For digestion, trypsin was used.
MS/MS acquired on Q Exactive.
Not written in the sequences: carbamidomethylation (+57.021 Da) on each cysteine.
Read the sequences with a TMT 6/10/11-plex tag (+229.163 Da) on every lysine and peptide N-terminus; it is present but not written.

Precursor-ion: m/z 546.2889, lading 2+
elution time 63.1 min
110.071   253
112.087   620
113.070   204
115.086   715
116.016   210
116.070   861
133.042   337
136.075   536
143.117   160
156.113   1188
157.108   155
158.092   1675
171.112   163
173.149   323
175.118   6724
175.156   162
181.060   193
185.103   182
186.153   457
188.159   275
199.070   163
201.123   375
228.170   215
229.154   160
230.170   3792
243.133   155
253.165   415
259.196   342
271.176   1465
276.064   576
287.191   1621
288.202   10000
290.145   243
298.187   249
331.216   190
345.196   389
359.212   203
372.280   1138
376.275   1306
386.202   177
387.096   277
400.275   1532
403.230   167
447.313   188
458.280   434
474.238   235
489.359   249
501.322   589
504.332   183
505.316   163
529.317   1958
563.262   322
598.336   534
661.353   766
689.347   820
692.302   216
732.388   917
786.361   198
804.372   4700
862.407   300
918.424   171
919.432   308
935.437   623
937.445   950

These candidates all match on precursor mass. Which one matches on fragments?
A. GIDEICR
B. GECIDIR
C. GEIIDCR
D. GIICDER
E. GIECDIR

E fits best. Compare the matched b and y ions: 4 for A, 6 for B, 4 for C, 4 for D and 10 for E.

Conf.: confident, 99%
Marked peaks: imm(R-NH3) 112.087, imm(C(cam)) 133.042, y1-H2O 157.108, y1-NH3 158.092, y1 175.118, intact tag 230.170, int. IE 243.133, a1 259.196, y2-NH3 271.176, int. CD 276.064, b1 287.191, y2 288.202, a2 372.280, y3-NH3 386.202, b2 400.275, y3 403.230, a3 501.322, b3 529.317, y4 563.262, a4 661.353, b4 689.347, y5 692.302, b5-H2O 786.361, b5 804.372